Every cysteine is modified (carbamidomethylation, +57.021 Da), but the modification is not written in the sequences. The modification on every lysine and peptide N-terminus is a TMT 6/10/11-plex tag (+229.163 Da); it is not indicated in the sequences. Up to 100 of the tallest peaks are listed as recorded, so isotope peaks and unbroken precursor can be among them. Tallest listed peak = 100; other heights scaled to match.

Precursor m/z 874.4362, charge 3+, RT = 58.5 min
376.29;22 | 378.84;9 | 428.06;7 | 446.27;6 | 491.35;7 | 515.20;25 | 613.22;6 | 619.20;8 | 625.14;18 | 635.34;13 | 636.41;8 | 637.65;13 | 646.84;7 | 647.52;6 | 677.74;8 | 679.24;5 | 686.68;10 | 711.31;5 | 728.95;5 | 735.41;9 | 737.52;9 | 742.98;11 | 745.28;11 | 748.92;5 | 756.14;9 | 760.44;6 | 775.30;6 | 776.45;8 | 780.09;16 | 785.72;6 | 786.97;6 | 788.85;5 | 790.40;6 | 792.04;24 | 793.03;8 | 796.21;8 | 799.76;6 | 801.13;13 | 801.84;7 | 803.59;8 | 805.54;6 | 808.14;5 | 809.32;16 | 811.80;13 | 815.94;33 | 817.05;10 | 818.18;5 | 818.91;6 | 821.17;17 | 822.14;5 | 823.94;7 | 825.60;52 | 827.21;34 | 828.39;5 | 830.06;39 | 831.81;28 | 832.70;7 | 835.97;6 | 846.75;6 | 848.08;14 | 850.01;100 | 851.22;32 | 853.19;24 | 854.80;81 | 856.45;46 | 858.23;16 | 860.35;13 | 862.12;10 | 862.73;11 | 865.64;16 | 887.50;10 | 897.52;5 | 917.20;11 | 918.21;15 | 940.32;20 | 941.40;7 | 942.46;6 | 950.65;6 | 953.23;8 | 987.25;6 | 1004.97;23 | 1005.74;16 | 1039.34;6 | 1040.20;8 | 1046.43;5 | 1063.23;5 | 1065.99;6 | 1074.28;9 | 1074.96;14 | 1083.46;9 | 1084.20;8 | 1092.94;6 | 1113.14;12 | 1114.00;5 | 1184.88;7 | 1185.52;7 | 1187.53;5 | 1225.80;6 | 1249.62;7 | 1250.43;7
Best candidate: SES[+79.9663]PFRETEPLVSPHQDK
Assignment confidence: very likely
Other contenders: S[+79.9663]ESPFRETEPLVSPHQDK [long shot]
Localization is not certain.
Molecular formula: C106[13C]8H180N27[15N]2O39P | Calculated monoisotopic mass: 2620.2940 Da | Bond coverage: 9 of 17 | From protein: Histone-lysine N-methyltransferase SETD2 (SETD2, Q9BYW2) | Location: 742-759 | Species: Homo sapiens | Observed mass: 2620.287 Da | Stretches of unproven order: S1-S3, P4-E9, L11-V12
Ion assignments (first sequence): y1 (376.29), y3 (619.20), y4 (756.14), y4²⁺ (378.84), y5 (853.19), y6 (940.32), y9 (1249.62), y9²⁺ (625.14), y15²⁺ (1004.97), b3 (613.22), b10²⁺ (735.41), b16²⁺ (1065.99), b2-H2O (428.06), b3-H3PO4 (515.20), b9-H3PO4²⁺ (637.65), b11-H3PO4²⁺ (742.98), b13-H3PO4²⁺ (835.97), b9²⁺ or b10-H3PO4²⁺ (686.68), y6 iso1 (941.40), y9 iso1 (1250.43)

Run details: The sample comes from Homo sapiens. Recorded for this sample: strain: HEK293T; material: cells; extract: phosphopeptide enrichment (Fe-NTA); fraction: 4. The proteins underwent trypsin digestion. Instrument: Orbitrap Fusion Lumos; fragmentation: CID. Fragment tolerance: 0.5 m/z.